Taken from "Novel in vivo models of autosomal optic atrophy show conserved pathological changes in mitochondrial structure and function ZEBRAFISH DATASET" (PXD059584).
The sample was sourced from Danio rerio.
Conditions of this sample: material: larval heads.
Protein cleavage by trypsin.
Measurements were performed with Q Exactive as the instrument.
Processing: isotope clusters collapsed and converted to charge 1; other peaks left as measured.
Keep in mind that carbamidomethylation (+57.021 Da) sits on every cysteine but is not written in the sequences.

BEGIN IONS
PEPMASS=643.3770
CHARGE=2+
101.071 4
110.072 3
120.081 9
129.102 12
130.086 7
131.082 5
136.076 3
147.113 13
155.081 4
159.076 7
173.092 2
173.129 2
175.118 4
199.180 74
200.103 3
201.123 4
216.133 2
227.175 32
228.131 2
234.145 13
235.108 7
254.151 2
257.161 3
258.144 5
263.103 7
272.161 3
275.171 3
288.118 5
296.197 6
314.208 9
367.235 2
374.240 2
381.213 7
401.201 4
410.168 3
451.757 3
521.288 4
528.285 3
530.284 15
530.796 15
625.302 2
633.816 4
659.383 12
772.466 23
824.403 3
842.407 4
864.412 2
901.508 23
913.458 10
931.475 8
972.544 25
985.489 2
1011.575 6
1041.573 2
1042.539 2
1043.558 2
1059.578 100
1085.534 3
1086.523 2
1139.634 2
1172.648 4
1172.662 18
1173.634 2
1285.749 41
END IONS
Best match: LLSAEIERVQK (firm, 99%)
Molecular formula: C56H100N16O18; Calculated monoisotopic mass: 1284.7402 Da; Species: Danio rerio; Observed mass: 1284.739 Da
Matched peaks: y1 at 147.11; y2 at 275.17; y3 at 374.24; y5 at 659.38; y6 at 772.47; y7 at 901.51; y8 at 972.54; y9 at 1059.58; y10 at 1172.66; b2 at 227.18; b3 at 314.21; b9 at 1011.58; b10 at 1139.63; y1-H2O at 129.10; y1-NH3 at 130.09; y2-H2O at 257.16; y2-NH3 at 258.14; y9-H2O at 1041.57; y9-NH3 at 1042.54; y9-H2O(2+) at 521.29; b3-H2O at 296.20; b4-H2O at 367.24; a2 at 199.18; p at 1285.75; int SA-CO at 131.08; int SA at 159.08; int LS-CO at 173.13; int LS at 201.12; int LSA-H2O at 254.15; int LSA at 272.16; int SAE at 288.12; int LSAE at 401.20; imm. Q at 101.07